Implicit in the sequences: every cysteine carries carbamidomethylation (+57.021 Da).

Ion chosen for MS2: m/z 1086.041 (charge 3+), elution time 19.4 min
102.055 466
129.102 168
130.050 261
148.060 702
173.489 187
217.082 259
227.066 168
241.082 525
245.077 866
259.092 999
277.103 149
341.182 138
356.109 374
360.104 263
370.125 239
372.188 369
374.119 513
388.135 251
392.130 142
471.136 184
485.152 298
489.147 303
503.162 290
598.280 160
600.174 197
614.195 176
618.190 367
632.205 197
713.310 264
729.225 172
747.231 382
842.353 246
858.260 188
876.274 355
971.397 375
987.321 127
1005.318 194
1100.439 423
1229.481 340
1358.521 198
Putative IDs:
  KNEPEDEEEEEEEEDEDEEEEDEDEE [very likely]
Mods: none
Molecular formula: C125H178N28O74
Calculated monoisotopic mass: 3255.1026 Da
Backbone bonds with an ion: 11 of 25
Protein: High mobility group protein B2 (HMGB2, P26583)
Location: 184-209
Precursor neutral mass: 3255.101 Da
Residues whose order the peaks leave open: K1-E3, P4-E5, E12-E23
Interpreted peaks:
mz,ion
102.055,Imm-E
130.050,y1-H2O
148.060,y1
217.082,internal-ED-CO
227.066,internal-ED-H2O
245.077,internal-ED
259.092,y2-H2O
277.103,y2
360.104,internal-DED
370.125,internal-EEE-H2O
372.188,b3
374.119,y3-H2O
388.135,internal-EEE
392.130,y3
489.147,internal-EDED
503.162,y4-H2O
598.280,b5
618.190,y5-H2O
713.310,b6
747.231,y6-H2O
842.353,b7
876.274,y7-H2O
971.397,b8
1005.318,y8-H2O
1100.439,b9
1229.481,b10
1358.521,b11

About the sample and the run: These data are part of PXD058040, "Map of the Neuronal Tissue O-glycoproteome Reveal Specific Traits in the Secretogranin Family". The origin of the sample is Homo sapiens. Enzymatic digestion was performed using trypsin. Data were collected with HCD fragmentation on Orbitrap Fusion.